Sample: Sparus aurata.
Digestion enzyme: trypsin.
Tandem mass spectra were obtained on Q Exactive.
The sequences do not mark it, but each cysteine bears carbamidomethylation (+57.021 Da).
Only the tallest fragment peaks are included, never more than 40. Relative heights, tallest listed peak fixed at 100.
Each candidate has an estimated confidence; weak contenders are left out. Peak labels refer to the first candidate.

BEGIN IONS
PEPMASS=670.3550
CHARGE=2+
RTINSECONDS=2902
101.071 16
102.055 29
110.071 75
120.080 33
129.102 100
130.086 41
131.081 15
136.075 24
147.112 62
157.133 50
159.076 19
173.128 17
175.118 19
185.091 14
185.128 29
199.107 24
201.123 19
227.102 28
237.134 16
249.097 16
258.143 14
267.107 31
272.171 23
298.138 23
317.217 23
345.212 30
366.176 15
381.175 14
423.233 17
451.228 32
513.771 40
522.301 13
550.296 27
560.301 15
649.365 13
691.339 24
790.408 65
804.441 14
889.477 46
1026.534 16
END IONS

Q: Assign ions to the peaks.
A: {"y1 +K": 147.112, "y3 +GL": 317.217, "y5 +NE": 560.301, "y6 +M": 691.339, "y7 +V": 790.408, "y8 +V": 889.477, "y9 +H": 1026.534, "y9²⁺": 513.771, "b2 +AI": 185.128, "b4 +EH": 451.228, "b5 +V": 550.296, "b6 +V": 649.365, "y1-H2O": 129.102, "y1-NH3": 130.086, "a2": 157.133, "a4": 423.233, "a5": 522.301, "internal HV": 237.134, "internal EH-H2O": 249.097, "internal EH": 267.107, "internal EHV": 366.176, "imm E": 102.055, "imm H": 110.071}

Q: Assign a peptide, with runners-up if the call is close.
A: AIEHVVMNEGLK (very high, 99%)

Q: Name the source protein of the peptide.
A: GDP-L-fucose synthase (GFUS, A0A671UV42), residues 96 to 107.

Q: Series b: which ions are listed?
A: b2, b4, b5 and b6.